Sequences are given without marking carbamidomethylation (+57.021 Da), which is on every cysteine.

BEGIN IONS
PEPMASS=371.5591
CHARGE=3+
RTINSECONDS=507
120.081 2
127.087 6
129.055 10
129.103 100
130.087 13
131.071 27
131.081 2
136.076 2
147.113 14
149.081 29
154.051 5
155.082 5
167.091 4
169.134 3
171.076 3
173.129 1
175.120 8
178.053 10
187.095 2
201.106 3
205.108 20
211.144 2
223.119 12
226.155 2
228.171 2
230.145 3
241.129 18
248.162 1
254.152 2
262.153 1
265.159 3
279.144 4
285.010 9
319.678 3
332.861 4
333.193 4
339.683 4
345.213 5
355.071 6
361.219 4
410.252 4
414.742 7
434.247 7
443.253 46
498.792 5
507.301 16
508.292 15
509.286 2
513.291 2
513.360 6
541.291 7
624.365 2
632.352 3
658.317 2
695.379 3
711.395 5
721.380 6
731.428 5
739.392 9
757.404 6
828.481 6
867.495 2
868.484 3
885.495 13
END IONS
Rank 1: VKGPVRMPTK (0.99)
Mods: none | Matched intensity: 47% | Protein: Small ribosomal subunit protein uS10 (Rps20, P60867) | Protein positions: 50-59 | Taxon: Mus musculus | Precursor neutral mass: 1111.655 Da | Stretches of unproven order: R6-M7
Peak annotations: y1-H2O = 129.103, y1-NH3 = 130.087, y1 = 147.113, b2-NH3 = 211.144, b2 = 228.171, y2 = 248.162, int(GPV) = 254.152, y3 = 345.213, int(GPVR) = 410.252, y7++ = 414.742, y8-H2O++ = 434.247, y8++ = 443.253, y9-NH3++ = 498.792, y9++ = 507.301, y5 = 632.352, y6 = 731.428, y7 = 828.481, y8-H2O = 867.495, y8-NH3 = 868.484, y8 = 885.495

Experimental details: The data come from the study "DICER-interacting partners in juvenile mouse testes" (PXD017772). Species of origin: Mus musculus. Sample conditions: material: testis lysate; time: 17-18 days postpartum; treatment: anti-DICER immunoprecipitation; extract: immunoprecipitate, on-bead trypsin digest. For digestion, trypsin was used. Instrument: Q Exactive HF-X, HCD.